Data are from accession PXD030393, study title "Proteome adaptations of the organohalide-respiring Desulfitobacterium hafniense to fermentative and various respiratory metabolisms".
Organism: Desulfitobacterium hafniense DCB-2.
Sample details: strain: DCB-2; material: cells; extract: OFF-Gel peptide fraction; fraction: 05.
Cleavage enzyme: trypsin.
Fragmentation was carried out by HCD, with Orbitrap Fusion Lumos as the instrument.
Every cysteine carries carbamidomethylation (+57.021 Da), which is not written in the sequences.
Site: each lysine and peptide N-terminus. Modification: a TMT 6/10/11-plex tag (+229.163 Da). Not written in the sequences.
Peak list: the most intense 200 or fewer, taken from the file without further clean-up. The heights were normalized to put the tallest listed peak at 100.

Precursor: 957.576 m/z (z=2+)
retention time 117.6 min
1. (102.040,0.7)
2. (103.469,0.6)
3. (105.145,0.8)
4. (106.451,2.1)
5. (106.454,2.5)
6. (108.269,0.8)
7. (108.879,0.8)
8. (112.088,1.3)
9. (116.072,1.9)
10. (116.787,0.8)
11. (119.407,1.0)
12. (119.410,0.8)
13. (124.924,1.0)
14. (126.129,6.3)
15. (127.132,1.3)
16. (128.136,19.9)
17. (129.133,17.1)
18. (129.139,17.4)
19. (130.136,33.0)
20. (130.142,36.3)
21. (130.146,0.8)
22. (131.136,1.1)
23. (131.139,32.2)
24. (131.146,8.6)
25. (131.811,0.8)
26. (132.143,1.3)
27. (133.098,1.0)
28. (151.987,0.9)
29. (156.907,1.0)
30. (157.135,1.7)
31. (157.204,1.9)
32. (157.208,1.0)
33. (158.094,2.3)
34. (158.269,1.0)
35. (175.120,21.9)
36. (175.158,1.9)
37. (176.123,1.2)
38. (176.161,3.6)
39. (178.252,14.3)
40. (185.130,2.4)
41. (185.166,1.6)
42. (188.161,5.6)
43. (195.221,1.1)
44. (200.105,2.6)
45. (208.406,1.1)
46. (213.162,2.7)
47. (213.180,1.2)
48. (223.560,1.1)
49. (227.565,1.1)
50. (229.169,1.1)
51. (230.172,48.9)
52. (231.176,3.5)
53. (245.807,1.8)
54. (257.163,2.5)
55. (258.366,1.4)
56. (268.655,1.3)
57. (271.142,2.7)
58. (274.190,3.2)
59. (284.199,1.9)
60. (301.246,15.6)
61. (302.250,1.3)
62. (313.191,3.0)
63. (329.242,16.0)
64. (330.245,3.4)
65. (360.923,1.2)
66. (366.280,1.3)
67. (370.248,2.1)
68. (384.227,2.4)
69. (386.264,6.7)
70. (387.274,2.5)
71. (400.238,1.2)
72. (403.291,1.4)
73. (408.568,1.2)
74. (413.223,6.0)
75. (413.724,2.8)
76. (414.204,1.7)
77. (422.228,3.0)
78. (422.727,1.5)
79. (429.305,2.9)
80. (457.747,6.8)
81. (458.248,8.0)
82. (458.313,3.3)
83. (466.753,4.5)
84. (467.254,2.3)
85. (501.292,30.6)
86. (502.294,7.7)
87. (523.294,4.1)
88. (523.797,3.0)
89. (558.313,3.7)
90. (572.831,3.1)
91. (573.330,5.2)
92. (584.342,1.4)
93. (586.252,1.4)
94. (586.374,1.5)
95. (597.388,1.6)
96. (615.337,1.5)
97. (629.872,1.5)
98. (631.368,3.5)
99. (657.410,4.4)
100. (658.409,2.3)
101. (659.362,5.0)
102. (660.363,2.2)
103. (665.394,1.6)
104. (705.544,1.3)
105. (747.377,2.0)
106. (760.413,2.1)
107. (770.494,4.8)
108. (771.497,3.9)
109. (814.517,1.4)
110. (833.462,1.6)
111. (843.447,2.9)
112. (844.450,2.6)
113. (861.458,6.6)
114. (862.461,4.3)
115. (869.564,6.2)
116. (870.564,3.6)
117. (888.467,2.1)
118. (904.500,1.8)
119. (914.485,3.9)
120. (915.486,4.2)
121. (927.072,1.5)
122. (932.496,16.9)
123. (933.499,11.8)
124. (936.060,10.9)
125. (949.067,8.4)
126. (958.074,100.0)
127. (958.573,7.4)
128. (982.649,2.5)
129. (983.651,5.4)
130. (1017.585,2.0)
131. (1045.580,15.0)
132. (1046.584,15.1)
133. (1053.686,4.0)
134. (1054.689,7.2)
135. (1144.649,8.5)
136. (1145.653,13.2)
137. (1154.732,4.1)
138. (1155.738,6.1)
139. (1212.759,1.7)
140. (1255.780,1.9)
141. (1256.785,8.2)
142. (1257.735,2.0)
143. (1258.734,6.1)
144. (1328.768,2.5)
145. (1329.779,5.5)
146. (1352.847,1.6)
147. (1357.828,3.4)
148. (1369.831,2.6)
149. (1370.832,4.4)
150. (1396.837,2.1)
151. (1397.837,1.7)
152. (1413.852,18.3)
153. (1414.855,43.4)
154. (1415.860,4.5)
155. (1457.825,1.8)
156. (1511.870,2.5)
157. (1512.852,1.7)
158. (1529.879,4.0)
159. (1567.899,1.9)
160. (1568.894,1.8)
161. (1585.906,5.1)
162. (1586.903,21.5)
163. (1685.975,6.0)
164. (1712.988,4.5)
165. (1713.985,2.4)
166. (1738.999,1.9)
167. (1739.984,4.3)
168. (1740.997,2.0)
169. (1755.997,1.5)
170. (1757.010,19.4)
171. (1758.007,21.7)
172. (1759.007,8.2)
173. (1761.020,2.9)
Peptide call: VGDGTTTAIVLAQALVR (0.99)
Mods: only the fixed ones | Chemical formula: C81[13C]4H149N22[15N]O26 | Explained intensity: 53% | Protein: 60 kDa chaperonin (Dhaf_0740, B8FW18) | Location: 84-100 | Observed mass: 1913.137 Da
Annotation: 112.088 imm. R-NH3, 126.129 reporter ion, 127.132 reporter ion, 128.136 reporter ion, 129.133 reporter ion, 129.139 reporter ion, 130.136 reporter ion, 130.142 reporter ion, 130.146 reporter ion, 131.136 reporter ion, 131.139 reporter ion, 131.146 reporter ion, 132.143 reporter ion isotope, 158.094 y1-NH3, 175.120 y1, 176.123 y1 isotope, 230.172 intact tag, 231.176 intact tag isotope, 257.163 y2-NH3, 271.142 internal AQA, 274.190 y2, 284.199 internal AIV, 301.246 a1, 302.250 a1 isotope, 313.191 internal LAQ, 329.242 b1, 330.245 b1 isotope, 370.248 y3-NH3, 384.227 internal LAQA, 386.264 b2, 387.274 y3, 458.313 y4, 501.292 b3, 502.294 b3 isotope, 558.313 b4, 586.374 y5, 631.368 a5, 657.410 y6, 658.409 y6 isotope, 659.362 b5, 660.363 b5 isotope, 760.413 b6, 770.494 y7, 771.497 y7 isotope, 833.462 a7, 843.447 b7-H2O, 844.450 b7-H2O isotope, 861.458 b7, 862.461 b7 isotope, 869.564 y8, 870.564 y8 isotope, 904.500 a8, 914.485 b8-H2O, 915.486 b8-H2O isotope, 932.496 b8, 933.499 b8 isotope, 949.067 precursor-NH3 2+, 982.649 y9, 1017.585 a9, 1045.580 b9, 1046.584 b9 isotope, 1053.686 y10, 1144.649 b10, 1154.732 y11, 1255.780 y12, 1257.735 b11, 1328.768 b12, 1396.837 y14-NH3, 1397.837 y14-NH3 isotope, 1413.852 y14, 1567.899 y16-H2O, 1568.894 y16-H2O isotope, 1585.906 y16